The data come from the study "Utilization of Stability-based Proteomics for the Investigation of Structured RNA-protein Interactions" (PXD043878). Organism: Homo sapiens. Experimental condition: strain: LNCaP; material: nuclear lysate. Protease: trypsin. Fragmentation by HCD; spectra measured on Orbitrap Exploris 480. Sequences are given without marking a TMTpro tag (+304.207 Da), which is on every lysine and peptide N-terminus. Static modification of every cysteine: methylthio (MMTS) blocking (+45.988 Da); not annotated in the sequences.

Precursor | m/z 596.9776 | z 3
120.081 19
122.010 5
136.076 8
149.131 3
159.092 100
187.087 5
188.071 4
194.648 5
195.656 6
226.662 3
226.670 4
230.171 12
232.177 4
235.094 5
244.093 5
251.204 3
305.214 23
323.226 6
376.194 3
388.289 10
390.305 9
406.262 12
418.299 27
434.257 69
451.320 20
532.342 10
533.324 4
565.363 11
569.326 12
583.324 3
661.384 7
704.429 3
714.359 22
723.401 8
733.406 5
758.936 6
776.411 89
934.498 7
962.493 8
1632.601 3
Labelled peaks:
159.092,imm(W)
776.411,b4
418.299,b1
305.214,tag ion
714.359,y3
451.320,y1
565.363,y2
532.342,b2
390.305,a1
962.493,b5
934.498,a5
661.384,b3
244.093,int(NE)
Match: INEDWLCNK, probability 0.99
Formula: C66[13C]14H127N15[15N]4O22S2 | Monoisotopic mass: 1787.9196 Da | Error: -4.8 ppm | Bonds covered: 8 of 8 | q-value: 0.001 | From protein: RNA-binding protein 10 (RBM10, P98175) | Location: 213-221